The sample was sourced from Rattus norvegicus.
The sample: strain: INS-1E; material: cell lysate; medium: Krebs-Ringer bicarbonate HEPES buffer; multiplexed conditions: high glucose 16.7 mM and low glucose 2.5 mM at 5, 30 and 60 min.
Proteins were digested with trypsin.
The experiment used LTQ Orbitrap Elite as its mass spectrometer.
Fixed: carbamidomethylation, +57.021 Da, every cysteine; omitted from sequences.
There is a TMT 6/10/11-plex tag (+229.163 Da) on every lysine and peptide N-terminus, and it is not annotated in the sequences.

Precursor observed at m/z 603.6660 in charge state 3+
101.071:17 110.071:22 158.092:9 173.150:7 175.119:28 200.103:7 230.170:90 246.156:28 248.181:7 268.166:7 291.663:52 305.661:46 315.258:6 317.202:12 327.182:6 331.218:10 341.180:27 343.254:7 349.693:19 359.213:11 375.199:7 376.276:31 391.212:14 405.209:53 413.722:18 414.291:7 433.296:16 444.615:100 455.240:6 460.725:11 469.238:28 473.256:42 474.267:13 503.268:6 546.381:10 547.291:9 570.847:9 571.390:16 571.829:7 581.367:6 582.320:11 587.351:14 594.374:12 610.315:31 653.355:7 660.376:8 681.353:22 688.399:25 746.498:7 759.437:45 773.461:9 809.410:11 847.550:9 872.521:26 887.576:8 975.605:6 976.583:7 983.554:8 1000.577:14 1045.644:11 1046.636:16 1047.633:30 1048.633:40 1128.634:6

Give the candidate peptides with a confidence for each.
1. QDHAQQLATIVEAR	0.99

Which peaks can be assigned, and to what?
101.07: Q immonium
110.07: H immonium
158.09: y1-NH3
175.12: y1
200.10: internal-AQ
230.17: whole tag
246.16: y2
305.66: b3²⁺
341.18: b4²⁺
375.20: y3
405.21: b5²⁺
455.24: b2-H2O
460.73: b6-NH3²⁺
469.24: b6²⁺
473.26: b2
474.27: y4
582.32: a3
587.35: y5
610.32: b3
653.36: a4
681.35: b4
688.40: y6
759.44: y7
809.41: b5
872.52: y8
983.55: y9-NH3
1000.58: y9
1128.63: y10

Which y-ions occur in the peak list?
y1, y2, y3, y4, y5, y6, y7, y8, y9 and y10.

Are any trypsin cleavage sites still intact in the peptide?
None present.